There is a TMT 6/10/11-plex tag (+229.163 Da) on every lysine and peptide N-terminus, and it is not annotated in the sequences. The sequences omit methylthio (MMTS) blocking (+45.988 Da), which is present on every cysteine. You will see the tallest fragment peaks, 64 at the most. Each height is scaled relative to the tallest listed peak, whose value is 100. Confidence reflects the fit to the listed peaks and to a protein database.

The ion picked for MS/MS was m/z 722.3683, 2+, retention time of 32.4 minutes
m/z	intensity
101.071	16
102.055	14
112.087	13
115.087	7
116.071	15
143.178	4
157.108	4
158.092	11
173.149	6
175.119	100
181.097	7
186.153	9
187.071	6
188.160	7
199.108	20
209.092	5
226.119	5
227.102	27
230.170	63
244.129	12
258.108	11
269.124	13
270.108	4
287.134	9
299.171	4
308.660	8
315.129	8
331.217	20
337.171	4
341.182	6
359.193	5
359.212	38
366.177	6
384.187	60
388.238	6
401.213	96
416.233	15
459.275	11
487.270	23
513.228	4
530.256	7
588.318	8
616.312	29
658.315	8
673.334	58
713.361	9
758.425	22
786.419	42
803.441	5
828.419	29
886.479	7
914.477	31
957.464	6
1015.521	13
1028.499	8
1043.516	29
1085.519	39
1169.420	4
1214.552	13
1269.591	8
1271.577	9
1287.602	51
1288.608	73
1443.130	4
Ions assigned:
175.119 y(1) +R
401.213 y(3) +PE
530.256 y(4) +E
658.315 y(5) +Q
828.419 y(7) +GL
957.464 y(8) +E
1028.499 y(9) +A
1085.519 y(10) +G
359.212 b(1) +E
416.233 b(2) +G
487.270 b(3) +A
616.312 b(4) +E
673.334 b(5) +G
786.419 b(6) +L
914.477 b(7) +Q
1043.516 b(8) +E
157.108 y(1)-H2O
158.092 y(1)-NH3
287.134 y(2)-NH3
384.187 y(3)-NH3
513.228 y(4)-NH3
331.217 a(1)
388.238 a(2)
459.275 a(3)
588.318 a(4)
758.425 a(6)
886.479 a(7)
1015.521 a(8)
713.361 parent-H2O²⁺
187.071 internal-EG
199.108 internal-EP-CO
209.092 internal-EP-H2O
227.102 internal-EP
258.108 internal-QE
299.171 internal-GLQ
315.129 internal-GAEG
101.071 imm. Q
102.055 imm. E
112.087 imm. R-NH3
230.170 intact tag
Proposed peptides:
#1 EGAEGLQEPER (99%)
Chemical formula: C57[13C]4H99N16[15N]O23
Calculated monoisotopic mass: 1442.7204 Da
Precursor error: +1.1 ppm
Bond coverage: 9 of 10
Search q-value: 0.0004
From protein: Nestin (NES, G1SFG7)
Location: 921-931
Observed mass: 1442.722 Da
Residues the ladder does not order: P9-E10

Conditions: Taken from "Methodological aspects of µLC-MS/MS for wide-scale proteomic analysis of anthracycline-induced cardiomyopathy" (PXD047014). Sample species: Oryctolagus cuniculus. Conditions of this sample: strain: New Zealand White; material: left ventricular myocardium; tmt channels: daunorubicin-treated and saline control, 3 animals each. Proteolytic enzyme: trypsin. Recorded with HCD fragmentation (instrument: Q Exactive).